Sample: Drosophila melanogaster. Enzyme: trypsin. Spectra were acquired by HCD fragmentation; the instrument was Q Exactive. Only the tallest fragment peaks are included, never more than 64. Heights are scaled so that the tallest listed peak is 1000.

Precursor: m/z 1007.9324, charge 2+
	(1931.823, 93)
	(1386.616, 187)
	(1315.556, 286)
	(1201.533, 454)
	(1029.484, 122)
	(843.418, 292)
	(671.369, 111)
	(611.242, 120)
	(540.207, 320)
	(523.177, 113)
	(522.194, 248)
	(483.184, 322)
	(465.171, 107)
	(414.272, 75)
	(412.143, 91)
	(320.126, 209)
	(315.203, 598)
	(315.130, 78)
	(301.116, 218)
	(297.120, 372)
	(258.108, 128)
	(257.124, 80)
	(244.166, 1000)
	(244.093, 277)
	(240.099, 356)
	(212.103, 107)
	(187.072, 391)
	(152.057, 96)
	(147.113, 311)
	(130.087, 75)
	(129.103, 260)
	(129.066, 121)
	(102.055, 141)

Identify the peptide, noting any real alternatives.
EQGEGGAANGDADGDEQVAPK (0.99)

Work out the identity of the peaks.
147.113 (y1+); 244.166 (y2+); 315.203 (y3+); 414.272 (y4+); 671.369 (y6+); 843.418 (y8+); 1029.484 (y10+); 1201.533 (y12+); 1386.616 (y14+); 258.108 (b2+); 315.130 (b3+); 129.103 (y1-H2O+); 130.087 (y1-NH3+); 240.099 (b2-H2O+); 297.120 (b3-H2O+); 483.184 (b5-H2O+); 540.207 (b6-H2O+); 611.242 (b7-H2O+); 102.055 (a1+); 129.066 (int. GA); 187.072 (int. GE); 244.093 (int. GEG); 257.124 (int. AAN); 301.116 (int. GEGG)

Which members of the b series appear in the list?
b2 and b3.

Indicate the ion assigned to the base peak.
m/z: 244.166 | Ion: y2+ | Description: the last 2 residues (PK), charge 1+